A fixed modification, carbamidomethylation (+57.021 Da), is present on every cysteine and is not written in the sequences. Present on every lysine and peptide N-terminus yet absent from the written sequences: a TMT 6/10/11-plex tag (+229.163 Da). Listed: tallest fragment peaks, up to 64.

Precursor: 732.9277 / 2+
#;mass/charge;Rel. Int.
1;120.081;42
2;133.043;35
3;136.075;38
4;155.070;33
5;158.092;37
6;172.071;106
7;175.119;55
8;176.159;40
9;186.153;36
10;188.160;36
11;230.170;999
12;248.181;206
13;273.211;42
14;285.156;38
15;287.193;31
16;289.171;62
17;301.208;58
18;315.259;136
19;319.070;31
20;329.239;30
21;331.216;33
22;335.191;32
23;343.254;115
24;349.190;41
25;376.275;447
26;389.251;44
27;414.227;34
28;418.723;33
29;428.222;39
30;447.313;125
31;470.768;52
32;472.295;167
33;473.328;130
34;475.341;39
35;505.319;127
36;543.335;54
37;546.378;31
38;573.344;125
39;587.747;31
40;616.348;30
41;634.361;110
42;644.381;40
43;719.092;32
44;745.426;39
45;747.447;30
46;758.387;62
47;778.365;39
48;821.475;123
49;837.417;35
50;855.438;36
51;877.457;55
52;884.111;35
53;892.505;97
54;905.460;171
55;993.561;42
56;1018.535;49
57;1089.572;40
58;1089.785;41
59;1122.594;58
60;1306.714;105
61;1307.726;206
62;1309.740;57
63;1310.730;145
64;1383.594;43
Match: LETATCIAK (confidence 0.99)
Modified residues: only the fixed ones
Chemical formula: C58[13C]8H115N13[15N]2O19S
Calculated mass: 1463.8423 Da
Intensity explained: 51%
Bonds covered: 8 of 8
Observed mass: 1463.841 Da
Order not shown by the fragments: none
Labelled peaks:
- 133.04: immonium C(cam)
- 230.17: cleaved tag
- 315.26: a_1
- 343.25: b_1
- 376.28: y_1
- 447.31: y_2
- 472.30: b_2
- 573.34: b_3
- 644.38: b_4
- 745.43: b_5
- 821.48: y_5
- 892.51: y_6
- 905.46: b_6
- 993.56: y_7
- 1018.54: b_7
- 1089.57: b_8
- 1122.59: y_8

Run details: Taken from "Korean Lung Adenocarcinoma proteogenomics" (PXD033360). The origin of the sample is Homo sapiens. The sample: material: lung tissue; clinical group: never-smoker lung adenocarcinoma without EGFR or ALK alteration; extract: tryptic peptides, high-pH reversed-phase fraction, global proteome; fraction: 5. Enzymatic digestion was performed using trypsin. Which instrument and fragmentation? Q Exactive and HCD.